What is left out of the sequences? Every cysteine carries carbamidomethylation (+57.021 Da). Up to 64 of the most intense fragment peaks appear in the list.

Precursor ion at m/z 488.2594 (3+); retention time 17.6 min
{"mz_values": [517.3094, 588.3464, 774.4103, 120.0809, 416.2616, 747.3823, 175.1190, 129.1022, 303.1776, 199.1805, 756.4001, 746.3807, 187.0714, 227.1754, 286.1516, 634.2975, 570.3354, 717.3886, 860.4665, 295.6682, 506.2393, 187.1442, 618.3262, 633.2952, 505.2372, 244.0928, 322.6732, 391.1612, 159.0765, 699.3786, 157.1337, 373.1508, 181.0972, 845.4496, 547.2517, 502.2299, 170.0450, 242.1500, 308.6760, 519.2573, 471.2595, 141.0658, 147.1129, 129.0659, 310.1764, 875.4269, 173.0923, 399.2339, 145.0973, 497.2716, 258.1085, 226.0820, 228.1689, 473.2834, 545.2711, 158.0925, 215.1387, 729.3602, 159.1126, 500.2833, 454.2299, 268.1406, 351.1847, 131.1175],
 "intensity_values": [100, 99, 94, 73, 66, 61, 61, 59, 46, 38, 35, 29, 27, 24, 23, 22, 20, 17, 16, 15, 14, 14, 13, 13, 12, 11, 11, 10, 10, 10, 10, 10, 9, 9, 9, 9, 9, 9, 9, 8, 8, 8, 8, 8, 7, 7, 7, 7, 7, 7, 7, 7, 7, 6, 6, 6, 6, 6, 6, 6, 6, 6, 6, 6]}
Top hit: VKENFAGEATLQR
Certainty: highly likely, 95%
Also possible: none close
Modifications: none
Chemical formula: C63H103N19O21
Error: -0.8 ppm
Intensity explained: 69%
Backbone bonds with an ion: 10 of 12
Protein match: Apolipoprotein B-100 (APOB, P04114)
Marked peaks: 120.0809 -> immonium F, 129.0659 -> internal AG, 145.0973 -> internal AT-CO, 158.0925 -> y(1)-NH3, 159.0765 -> internal GE-CO, 173.0923 -> internal AT, 175.1190 -> y(1), 187.0714 -> internal GE, 187.1442 -> internal TL-CO, 215.1387 -> internal TL, 226.0820 -> internal EN-H2O, 228.1689 -> b(2), 242.1500 -> internal LQ, 244.0928 -> internal EN, 258.1085 -> internal AGE, 286.1516 -> y(2)-NH3, 303.1776 -> y(2), 373.1508 -> internal ENF-H2O, 391.1612 -> internal ENF, 399.2339 -> y(3)-NH3, 416.2616 -> y(3), 454.2299 -> b(4)-NH3, 471.2595 -> b(4), 500.2833 -> y(4)-NH3, 517.3094 -> y(4), 519.2573 -> internal KENF, 545.2711 -> y(10)-NH3^2, 570.3354 -> y(5)-H2O, 588.3464 -> y(5), 618.3262 -> b(5), 699.3786 -> y(6)-H2O, 717.3886 -> y(6), 729.3602 -> b(7)-NH3, 746.3807 -> b(7), 756.4001 -> y(7)-H2O, 774.4103 -> y(7), 845.4496 -> y(8), 875.4269 -> b(8)

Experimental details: The protease here was trypsin. MS instrument: Q Exactive.